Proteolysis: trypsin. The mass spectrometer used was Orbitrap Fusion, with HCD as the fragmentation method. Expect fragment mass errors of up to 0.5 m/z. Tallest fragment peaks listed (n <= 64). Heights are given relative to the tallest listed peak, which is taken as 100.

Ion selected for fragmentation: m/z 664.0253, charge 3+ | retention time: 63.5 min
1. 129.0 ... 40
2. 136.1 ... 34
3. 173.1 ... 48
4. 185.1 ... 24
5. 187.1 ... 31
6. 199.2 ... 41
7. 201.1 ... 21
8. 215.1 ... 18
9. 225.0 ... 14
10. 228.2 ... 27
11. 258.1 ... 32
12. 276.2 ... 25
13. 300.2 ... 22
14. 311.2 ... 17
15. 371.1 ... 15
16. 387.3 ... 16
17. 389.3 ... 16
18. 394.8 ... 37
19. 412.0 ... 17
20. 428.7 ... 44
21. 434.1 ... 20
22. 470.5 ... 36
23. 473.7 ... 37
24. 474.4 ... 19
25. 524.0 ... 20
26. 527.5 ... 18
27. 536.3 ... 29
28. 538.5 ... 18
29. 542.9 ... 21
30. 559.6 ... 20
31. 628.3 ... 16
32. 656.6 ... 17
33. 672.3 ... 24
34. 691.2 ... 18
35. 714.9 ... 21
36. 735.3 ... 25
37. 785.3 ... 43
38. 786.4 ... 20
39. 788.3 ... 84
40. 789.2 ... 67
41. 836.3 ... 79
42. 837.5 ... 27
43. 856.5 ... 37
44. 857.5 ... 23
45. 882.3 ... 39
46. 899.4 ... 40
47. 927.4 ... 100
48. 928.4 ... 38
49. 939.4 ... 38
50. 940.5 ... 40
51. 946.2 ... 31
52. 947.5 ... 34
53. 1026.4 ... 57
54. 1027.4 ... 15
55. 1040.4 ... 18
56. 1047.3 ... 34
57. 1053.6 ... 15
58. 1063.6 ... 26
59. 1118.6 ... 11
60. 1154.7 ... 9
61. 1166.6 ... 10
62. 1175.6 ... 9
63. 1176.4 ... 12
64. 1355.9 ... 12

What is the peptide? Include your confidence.
LSRELGEAAVQTAQFLEK
Conf.: high
Not ruled out: nothing close

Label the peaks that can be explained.
y2 276.2, y3 389.3, y4 536.3, y6 735.3, y7 836.3, y9 1063.6, y17(2+) 939.4, b2 201.1, b5(2+) 300.2, b7 785.3, b8(2+) 428.7, b9 927.4, b10 1026.4, b11 1154.7, y1-H2O 129.0, y3-H2O 371.1, a2 173.1, b12(2+) or a6 628.3, b7 M+1 786.4, y7 M+1 837.5, b9 M+1 928.4, b10 M+1 1027.4

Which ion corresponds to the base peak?
m/z 927.4 = b9; the first 9 residues (LSRELGEAA), charge 1+.

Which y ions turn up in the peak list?
y2, y3, y4, y6, y7, y9 and y17.

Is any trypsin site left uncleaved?
The count is 1, after R3.